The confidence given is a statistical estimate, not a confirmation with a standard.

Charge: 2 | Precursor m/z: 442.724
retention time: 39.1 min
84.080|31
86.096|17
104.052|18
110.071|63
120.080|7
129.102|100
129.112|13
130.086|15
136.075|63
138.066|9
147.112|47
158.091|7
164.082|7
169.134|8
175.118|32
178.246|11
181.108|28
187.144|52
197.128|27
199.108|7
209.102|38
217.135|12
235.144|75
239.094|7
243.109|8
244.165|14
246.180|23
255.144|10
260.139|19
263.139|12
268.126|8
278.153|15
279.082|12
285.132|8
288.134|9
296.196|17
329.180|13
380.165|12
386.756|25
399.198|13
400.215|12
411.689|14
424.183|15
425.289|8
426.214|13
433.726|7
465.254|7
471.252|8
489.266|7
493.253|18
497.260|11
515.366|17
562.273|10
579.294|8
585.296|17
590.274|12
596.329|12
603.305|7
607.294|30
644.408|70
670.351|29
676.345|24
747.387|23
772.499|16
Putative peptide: HAGNLNMK
Confidence: very strong, 99%
Other contenders: none close
Modified residues: none
Formula: C36H61N13O11S
Theoretical neutral mass: 883.4334 Da
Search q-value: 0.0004
Residues whose order the peaks leave open: G3-N4
Annotation: y1-H2O = 129.102; immonium H = 110.071; y1 = 147.112; b2 = 209.102; immonium K-NH3 = 84.080; b6 = 607.294; a2 = 181.108; y6 = 676.345; y7 = 747.387; immonium M = 104.052; b5 = 493.253; immonium L/I = 86.096; y2 = 278.153; y1-NH3 = 130.086; int GNLN = 399.198; b4 = 380.165; b6-NH3 = 590.274; int AGN = 243.109; a5 = 465.254

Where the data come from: Conditions of this sample: organism: Saccharomyces cerevisiae. Peptides were generated by digestion with trypsin. MS2 fragmentation method: HCD.